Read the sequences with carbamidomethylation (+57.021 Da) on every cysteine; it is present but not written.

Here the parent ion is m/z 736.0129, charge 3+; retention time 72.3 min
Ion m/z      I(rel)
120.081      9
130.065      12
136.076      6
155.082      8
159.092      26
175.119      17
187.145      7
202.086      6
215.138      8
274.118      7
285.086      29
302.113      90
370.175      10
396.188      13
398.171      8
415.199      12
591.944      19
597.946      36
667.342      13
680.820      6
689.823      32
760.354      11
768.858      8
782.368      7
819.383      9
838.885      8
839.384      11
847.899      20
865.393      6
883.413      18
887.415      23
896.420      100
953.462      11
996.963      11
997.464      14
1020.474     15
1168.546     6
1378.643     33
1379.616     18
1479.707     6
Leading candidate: WDLPGTGTPNFHTDTYLDR
P(correct): 99%
Modifications: none
Formula: C99H140N26O32
Calculated monoisotopic mass: 2205.0127 Da
Mass error: +1.9 ppm
Cleavages seen: 11 of 18
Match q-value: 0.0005
From protein: Interferon gamma inducible protein, isoform CRA_a (Ifi47, A6HDU9)
Order not fixed by the main ion series: W1-D2, G7-T8, P9-F11, T15-D18
Fragment ions: 896.42 [y16^2] | 302.11 [b2] | 597.95 [y16^3] | 1378.64 [y11] | 689.82 [y11^2] | 159.09 [Imm-W] | 887.42 [y16-18^2] | 847.90 [y15^2] | 883.41 [y7] | 175.12 [y1] | 1020.47 [y8] | 667.34 [y5] | 415.20 [b3] | 839.38 [y15-17^2] | 370.18 [int(GTPN)] | 120.08 [Imm-F] | 819.38 [y14^2] | 768.86 [y13^2] | 838.89 [y15-18^2] | 155.08 [int(PG)] | 274.12 [a2] | 782.37 [y6] | 680.82 [y11-18^2] | 1168.55 [b11-18] | 136.08 [Imm-Y]

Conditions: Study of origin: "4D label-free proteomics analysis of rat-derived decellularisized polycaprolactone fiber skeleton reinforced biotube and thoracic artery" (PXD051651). Sample species: Rattus norvegicus. Conditions of this sample: material: decellularized polycaprolactone fiber reinforced biotube. Digestion protease: trypsin. The mass spectrometer used was Orbitrap Fusion, with HCD as the fragmentation method.